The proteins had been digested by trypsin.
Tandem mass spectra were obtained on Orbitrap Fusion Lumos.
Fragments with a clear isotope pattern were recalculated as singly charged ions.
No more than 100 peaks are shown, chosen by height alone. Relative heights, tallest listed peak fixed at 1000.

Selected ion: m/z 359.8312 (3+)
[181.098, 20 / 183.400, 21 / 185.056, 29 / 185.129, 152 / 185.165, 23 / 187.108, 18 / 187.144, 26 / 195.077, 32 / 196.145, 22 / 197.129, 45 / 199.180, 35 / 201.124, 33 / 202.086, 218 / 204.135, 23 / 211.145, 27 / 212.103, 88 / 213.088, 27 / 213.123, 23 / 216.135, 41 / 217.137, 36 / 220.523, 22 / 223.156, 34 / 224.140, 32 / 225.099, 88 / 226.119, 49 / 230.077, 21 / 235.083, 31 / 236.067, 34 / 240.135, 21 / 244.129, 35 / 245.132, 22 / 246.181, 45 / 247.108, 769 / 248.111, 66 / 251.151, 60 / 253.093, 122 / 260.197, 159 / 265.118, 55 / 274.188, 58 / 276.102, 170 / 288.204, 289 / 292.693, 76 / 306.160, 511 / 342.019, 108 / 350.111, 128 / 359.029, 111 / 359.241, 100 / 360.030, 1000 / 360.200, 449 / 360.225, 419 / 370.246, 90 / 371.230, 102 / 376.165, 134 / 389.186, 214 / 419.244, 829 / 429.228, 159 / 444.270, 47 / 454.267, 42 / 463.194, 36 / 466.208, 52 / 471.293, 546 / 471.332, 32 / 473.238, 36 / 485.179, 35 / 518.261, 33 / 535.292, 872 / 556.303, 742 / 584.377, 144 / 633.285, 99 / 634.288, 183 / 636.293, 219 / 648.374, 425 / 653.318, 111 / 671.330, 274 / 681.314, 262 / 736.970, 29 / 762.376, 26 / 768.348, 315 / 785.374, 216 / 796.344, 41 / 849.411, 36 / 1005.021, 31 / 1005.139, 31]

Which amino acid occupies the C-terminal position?
The residue is arginine (R).

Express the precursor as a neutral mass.
It comes to 1076.472 Da, via (m/z − 1.00728) × 3.

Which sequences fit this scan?
EYNDHIMR (secure)

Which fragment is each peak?
265.118 is a2, 306.160 is y2, 419.244 is y3, 466.208 is y7-NH3 2+, 556.303 is y4, 653.318 is y5-H2O, 671.330 is y5, 768.348 is y6-NH3, 785.374 is y6

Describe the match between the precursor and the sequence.
Theoretical m/z = 359.8309, thus error = +0.8 ppm.

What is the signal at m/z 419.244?
m/z 419.244 is y3: the last 3 residues (IMR), charge 1+.

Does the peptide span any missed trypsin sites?
None.